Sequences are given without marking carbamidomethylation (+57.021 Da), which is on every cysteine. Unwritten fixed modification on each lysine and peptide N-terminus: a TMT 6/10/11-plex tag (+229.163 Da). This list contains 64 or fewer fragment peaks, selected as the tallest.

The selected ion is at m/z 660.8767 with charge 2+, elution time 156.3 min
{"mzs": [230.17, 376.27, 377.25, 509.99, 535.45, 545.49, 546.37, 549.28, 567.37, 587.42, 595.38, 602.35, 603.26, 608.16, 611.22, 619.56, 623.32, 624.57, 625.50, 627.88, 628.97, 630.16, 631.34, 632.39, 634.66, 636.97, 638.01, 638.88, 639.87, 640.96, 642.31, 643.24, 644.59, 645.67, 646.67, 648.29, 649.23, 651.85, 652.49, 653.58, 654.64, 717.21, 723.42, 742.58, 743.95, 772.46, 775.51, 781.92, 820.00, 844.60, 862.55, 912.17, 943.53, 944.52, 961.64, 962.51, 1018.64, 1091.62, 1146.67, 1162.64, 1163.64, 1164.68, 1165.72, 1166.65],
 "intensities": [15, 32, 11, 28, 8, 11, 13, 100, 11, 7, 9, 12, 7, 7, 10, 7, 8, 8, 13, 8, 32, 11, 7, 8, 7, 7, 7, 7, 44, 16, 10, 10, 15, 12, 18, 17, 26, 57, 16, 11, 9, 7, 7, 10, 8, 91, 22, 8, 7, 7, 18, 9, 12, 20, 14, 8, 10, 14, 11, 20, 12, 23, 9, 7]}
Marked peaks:
  546.37 y5
  772.46 y7
  944.52 y9
  377.25 b1
  549.28 b3
  775.51 b5
  862.55 b6
  961.64 b7
  1018.64 b8
  1146.67 b9
  844.60 b6-H2O
  943.53 b7-H2O
  651.85 precursor-H2O^2
  962.51 b7 M+1
Proposed peptide: FGDIISVGQR
Reliability: firm, 99%
Calculated mass: 1319.7400 Da
Mass error: -0.9 ppm
Matched intensity: 39%
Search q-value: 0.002
Precursor neutral mass: 1319.739 Da
Specificity: one end was not made by the enzyme
Order not shown by the fragments: G2-D3

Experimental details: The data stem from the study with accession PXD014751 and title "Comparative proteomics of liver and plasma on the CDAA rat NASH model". Species sampled: Rattus norvegicus. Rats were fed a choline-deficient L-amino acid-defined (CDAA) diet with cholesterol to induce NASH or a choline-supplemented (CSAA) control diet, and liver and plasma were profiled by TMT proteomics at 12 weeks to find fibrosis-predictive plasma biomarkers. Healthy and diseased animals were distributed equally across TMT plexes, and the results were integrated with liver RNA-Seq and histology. Conditions of this sample: strain: Han Wistar (RjHan:WI); time: 12 weeks on diet; diet: CDAA and CSAA animals mixed in one TMT plex. Digestion protease: trypsin. MS2 spectra: CID, acquired on Orbitrap Fusion Lumos. MS2 resolution: low (0.5 m/z tolerance).